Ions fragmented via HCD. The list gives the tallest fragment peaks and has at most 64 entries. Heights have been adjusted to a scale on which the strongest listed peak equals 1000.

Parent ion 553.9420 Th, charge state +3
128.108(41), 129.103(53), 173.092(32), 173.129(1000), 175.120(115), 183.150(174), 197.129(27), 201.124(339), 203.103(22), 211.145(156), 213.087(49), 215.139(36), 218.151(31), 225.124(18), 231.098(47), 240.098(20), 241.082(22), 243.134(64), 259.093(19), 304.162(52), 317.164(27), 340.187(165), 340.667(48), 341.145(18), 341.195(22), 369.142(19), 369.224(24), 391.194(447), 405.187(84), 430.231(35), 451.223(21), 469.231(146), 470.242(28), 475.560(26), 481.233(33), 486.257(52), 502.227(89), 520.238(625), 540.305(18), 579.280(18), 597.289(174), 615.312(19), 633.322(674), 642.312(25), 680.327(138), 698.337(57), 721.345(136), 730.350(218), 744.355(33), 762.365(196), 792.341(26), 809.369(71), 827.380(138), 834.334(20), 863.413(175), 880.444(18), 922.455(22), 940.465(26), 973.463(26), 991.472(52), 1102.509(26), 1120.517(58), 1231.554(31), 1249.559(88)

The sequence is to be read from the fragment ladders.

Precursor (3+) at m/z 553.9420: neutral mass 1658.804 Da.

y series, read from the C-terminus, starting from water plus a proton (19.018):
y1 175.120: +156.102 = R
y2 304.162: +129.042 = E
y3 391.194: +87.032 = S
y4 520.238: +129.044 = E
y5 633.322: +113.084 = L/I
y6 762.365: +129.043 = E
y7 863.413: +101.048 = T
y8 991.472: +128.059 = Q
y9 1120.517: +129.045 = E
y10 1249.559: +129.042 = E
Difference between MH+ and the last y ion: 410.25 = an unassigned stretch

With a proton (1.007) as the starting point, the b ladder from the N-terminus reads:
b2 201.124: +200.117 = maybe L/I + S, or T + V; order not shown
b ion 540.305: +339.181 = an unassigned stretch

Between the cleavages of b 201.124 and y 1249.559, by the precursor mass: 210.14 = maybe L/I + P; order not shown

Combined: [200.117 Da][210.14 Da]EEQTELESER. These steps give only the mass of each gap. L is written for L/I.

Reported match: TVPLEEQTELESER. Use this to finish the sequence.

200.117 = TV (calculated 200.116)
210.14 = PL (calculated 210.137)
Its calculated mass is 1658.800 Da, and the precursor gives 1658.804.

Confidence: near certain, 99%
Fragment assignments: [(175.120, "y1"), (304.162, "y2"), (391.194, "y3"), (520.238, "y4"), (633.322, "y5"), (317.164, "y5(2+)"), (762.365, "y6"), (863.413, "y7"), (991.472, "y8"), (1120.517, "y9"), (1249.559, "y10"), (730.350, "y12(2+)"), (201.124, "b2"), (540.305, "b5"), (502.227, "y4-H2O"), (615.312, "y5-H2O"), (744.355, "y6-H2O"), (973.463, "y8-H2O"), (1102.509, "y9-H2O"), (1231.554, "y10-H2O"), (721.345, "y12-H2O(2+)"), (880.444, "b8-H2O"), (173.129, "a2"), (183.150, "internal PL-CO"), (197.129, "internal VP"), (203.103, "internal TE-CO"), (211.145, "internal PL"), (213.087, "internal TE-H2O"), (215.139, "internal LE-CO"), (225.124, "internal LE-H2O"), (231.098, "internal TE"), (241.082, "internal EE-H2O"), (243.134, "internal LE"), (259.093, "internal EE"), (340.187, "internal PLE"), (469.231, "internal PLEE"), (597.289, "internal PLEEQ"), (698.337, "internal PLEEQT")]